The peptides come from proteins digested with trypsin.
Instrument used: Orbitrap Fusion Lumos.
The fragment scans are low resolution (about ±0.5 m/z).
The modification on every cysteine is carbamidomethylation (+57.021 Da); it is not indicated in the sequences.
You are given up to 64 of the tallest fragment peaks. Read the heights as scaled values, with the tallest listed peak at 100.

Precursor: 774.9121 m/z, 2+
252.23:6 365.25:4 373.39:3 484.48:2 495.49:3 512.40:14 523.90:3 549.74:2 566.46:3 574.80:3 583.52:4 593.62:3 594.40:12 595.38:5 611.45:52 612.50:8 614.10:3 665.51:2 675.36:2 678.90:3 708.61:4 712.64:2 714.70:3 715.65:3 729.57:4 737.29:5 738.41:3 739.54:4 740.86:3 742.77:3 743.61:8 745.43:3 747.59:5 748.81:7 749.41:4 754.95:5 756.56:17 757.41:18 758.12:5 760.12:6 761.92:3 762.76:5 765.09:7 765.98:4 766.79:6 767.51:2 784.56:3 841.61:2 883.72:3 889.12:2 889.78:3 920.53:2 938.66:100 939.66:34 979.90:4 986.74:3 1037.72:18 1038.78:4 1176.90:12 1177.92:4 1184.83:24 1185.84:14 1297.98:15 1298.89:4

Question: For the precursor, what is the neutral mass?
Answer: The calculation (m/z − 1.00728) × 2 returns 1547.810 Da.

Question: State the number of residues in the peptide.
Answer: The peptide is 14 residues long.

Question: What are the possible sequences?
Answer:
1. NHLFVPGPTNVPEK: high

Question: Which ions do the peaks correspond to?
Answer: 252.23 b_2, 365.25 b_3, 373.39 y_3, 484.48 a_4, 495.49 b_4-NH3, 512.40 b_4, 583.52 a_5, 594.40 b_5-NH3, 595.38 b_5-NH3 M+1, 611.45 b_5, 612.50 b_5 M+1, 708.61 b_6, 747.59 b_7-H2O, 767.51 y_7-NH3, 784.56 y_7, 841.61 y_8, 920.53 y_9-H2O, 938.66 y_9, 939.66 y_9 M+1, 1037.72 y_10, 1038.78 y_10 M+1, 1176.90 b_11, 1177.92 b_11 M+1, 1184.83 y_11, 1185.84 y_11 M+1, 1297.98 y_12, 1298.89 y_12 M+1

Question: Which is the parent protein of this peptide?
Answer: alanine--glyoxylate transaminase (SELMODRAFT_228964, D8SK20), residues 10 to 23 (other genes whose proteins hold it: 1).

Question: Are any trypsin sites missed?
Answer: Zero missed sites.

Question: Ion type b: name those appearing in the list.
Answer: b2, b3, b4, b5, b6 and b11.